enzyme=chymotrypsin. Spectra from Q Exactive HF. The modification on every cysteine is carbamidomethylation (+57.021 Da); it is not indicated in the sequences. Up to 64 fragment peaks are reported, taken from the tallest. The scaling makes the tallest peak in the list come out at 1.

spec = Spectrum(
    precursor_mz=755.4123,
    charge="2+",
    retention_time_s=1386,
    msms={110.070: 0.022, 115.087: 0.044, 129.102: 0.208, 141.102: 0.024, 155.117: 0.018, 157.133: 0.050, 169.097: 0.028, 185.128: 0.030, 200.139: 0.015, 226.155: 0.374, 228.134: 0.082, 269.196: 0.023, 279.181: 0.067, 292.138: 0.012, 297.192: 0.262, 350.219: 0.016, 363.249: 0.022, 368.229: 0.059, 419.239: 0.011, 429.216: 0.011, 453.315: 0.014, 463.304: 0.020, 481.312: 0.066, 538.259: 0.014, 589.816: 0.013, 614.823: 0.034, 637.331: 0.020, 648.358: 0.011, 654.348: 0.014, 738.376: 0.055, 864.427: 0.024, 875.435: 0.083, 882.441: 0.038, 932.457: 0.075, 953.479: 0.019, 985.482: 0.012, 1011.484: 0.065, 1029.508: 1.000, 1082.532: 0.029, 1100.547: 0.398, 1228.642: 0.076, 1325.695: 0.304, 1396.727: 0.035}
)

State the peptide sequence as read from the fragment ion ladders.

With m/z 755.4123 and charge 2+, the precursor has a neutral mass of 1508.810 Da.

y series, C-terminal residue first, counted from water plus a proton (19.018):
y? 538.259: +519.241 = an open gap
y? 637.331: +99.072 = V
y? 738.376: +101.045 = T
y? 875.435: +137.059 = H
y? 932.457: +57.022 = G
y? 1029.508: +97.051 = P
y? 1100.547: +71.039 = A
y? 1228.642: +128.095 = K
y? 1325.695: +97.053 = P
y? 1396.727: +71.032 = A
The whole peptide (MH+) lies 113.09 above the last y ion, matching L/I

In the b series, reading runs from the N-terminus and begins at a proton (1.007):
b2 185.128: +184.121 = a gap that may be A + L/I (this step gives no order)
b? 481.312: +296.184 = an open gap

The steps fix LAPKAPGHTV[519.241], where a mass stands for residues that they leave open. L is written for L/I.

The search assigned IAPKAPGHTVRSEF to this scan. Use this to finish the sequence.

The gap of 519.241 is RSEF, calculated 519.244.
Its calculated mass is 1508.810 Da, and the precursor gives 1508.810.

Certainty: 0.99
Ions assigned:
mz,ion
110.070,imm H
141.102,int(AP-CO)
157.133,a2
169.097,int(AP)
185.128,b2
200.139,int(KA)
226.155,int(PK)
292.138,int(PGH)
297.192,int(APK)
368.229,int(APKA)
429.216,y7-H2O²⁺
453.315,a5
463.304,b5-H2O
481.312,b5
538.259,y4
614.823,y11²⁺
637.331,y5
648.358,int(PGHTVR)
654.348,y12-H2O²⁺
738.376,y6
875.435,y7
932.457,y8
1029.508,y9
1082.532,y10-H2O
1100.547,y10
1228.642,y11
1325.695,y12
1396.727,y13